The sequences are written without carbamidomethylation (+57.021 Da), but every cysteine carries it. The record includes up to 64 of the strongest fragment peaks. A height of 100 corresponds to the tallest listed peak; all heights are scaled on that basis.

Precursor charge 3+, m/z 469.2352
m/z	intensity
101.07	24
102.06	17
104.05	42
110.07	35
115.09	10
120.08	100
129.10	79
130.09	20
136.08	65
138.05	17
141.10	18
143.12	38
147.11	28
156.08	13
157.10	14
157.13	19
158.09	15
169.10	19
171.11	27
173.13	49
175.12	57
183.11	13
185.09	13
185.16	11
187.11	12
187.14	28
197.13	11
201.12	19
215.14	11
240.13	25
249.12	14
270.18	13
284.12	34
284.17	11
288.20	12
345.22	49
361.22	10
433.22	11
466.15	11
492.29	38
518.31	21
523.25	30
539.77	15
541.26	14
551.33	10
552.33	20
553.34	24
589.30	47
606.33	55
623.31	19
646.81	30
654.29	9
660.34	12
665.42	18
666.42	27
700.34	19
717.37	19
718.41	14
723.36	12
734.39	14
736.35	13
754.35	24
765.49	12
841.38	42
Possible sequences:
- EKPADMQNFGLR [confident]
Formula: C60H96N18O19S; Mass error: +1.3 ppm; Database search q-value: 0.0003; Protein match: SWI/SNF complex subunit SMARCC2 (Smarcc2, Q6PDG5); Position in protein: 567-578; Protein's organism: Mus musculus; Order not shown by the fragments: E1-D5
What each peak is:
- imm F, 120.08
- y1, 175.12
- y5, 606.33
- y3, 345.22
- y5-NH3, 589.30
- imm M, 104.05
- y4, 492.29
- internal PAD, 284.12
- b5-H2O, 523.25
- b2-H2O, 240.13
- imm Q, 101.07
- y6-NH3, 717.37
- b3-H2O²⁺, 169.10
- a1, 102.06
- y1-NH3, 158.09
- b5, 541.26
- y6, 734.39
- y2, 288.20
- y7²⁺, 433.22
- b6-H2O, 654.29

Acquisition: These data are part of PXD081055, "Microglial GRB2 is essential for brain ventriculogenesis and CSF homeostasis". Taxonomy: Mus musculus. Recorded for this sample: material: whole brain; genotype: microglia-specific Grb2 knockout (Cx3cr1-Cre Grb2 fl/fl); health: hydrocephalus. Protein cleavage by trypsin. Note that the data were acquired on Q Exactive Plus with HCD fragmentation.